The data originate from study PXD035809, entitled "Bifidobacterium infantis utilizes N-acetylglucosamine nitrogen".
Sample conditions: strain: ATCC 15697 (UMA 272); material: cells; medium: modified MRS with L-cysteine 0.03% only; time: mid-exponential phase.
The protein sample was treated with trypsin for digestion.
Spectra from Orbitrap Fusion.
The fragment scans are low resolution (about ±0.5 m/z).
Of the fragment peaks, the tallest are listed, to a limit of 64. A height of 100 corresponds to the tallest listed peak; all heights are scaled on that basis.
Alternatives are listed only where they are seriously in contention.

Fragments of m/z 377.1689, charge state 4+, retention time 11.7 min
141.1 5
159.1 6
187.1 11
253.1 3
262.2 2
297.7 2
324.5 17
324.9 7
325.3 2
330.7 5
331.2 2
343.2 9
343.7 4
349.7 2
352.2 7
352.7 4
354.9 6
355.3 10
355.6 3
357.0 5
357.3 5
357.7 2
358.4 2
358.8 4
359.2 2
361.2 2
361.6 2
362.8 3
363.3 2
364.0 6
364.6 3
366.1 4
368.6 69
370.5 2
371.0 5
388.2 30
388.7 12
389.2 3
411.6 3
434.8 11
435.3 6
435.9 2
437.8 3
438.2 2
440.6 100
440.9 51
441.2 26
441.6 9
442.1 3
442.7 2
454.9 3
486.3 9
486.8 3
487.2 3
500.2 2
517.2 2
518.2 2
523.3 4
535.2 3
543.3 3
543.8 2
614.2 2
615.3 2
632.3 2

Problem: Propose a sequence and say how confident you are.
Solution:
- GESM(ox)NPVDHPHGGR (confidence 99%)

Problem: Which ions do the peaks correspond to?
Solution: 523.3 -> y5, 388.2 -> y7++, 486.3 -> y9++, 324.5 -> y9+++, 440.6 -> y12+++, 187.1 -> b2, 535.2 -> b5, 159.1 -> a2